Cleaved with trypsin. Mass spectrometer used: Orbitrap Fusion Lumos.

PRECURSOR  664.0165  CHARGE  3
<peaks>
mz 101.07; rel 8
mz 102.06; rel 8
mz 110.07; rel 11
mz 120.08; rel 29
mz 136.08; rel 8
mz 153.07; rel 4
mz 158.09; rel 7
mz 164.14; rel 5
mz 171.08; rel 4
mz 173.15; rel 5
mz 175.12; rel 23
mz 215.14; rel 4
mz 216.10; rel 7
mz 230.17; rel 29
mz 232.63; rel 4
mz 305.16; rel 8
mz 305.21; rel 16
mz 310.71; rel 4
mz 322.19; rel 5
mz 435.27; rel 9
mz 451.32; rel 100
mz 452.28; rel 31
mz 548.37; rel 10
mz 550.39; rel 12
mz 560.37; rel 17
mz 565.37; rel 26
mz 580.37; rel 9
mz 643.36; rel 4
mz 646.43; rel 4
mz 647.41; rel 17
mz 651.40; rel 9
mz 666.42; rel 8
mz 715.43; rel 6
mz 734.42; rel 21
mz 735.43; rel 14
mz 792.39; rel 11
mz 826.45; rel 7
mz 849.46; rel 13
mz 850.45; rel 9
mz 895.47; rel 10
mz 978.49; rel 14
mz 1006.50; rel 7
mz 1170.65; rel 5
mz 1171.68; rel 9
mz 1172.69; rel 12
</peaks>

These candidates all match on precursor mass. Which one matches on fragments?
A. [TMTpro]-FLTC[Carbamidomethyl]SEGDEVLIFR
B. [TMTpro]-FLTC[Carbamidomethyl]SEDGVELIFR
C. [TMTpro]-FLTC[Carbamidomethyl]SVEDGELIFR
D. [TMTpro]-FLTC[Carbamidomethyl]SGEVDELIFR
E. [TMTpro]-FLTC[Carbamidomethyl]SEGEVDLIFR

[TMTpro]-FLTC[Carbamidomethyl]SVEDGELIFR, option C.

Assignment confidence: very strong, 99%
Fragment assignments: 175.12 [y1], 322.19 [y2], 435.27 [y3], 734.42 [y6], 849.46 [y7], 978.49 [y8], 452.28 [b1], 565.37 [b2], 666.42 [b3], 826.45 [b4], 158.09 [y1-NH3], 305.16 [y2-NH3], 895.47 [b5-H2O], 102.06 [imm E], 120.08 [imm F], 305.21 [cleaved tag]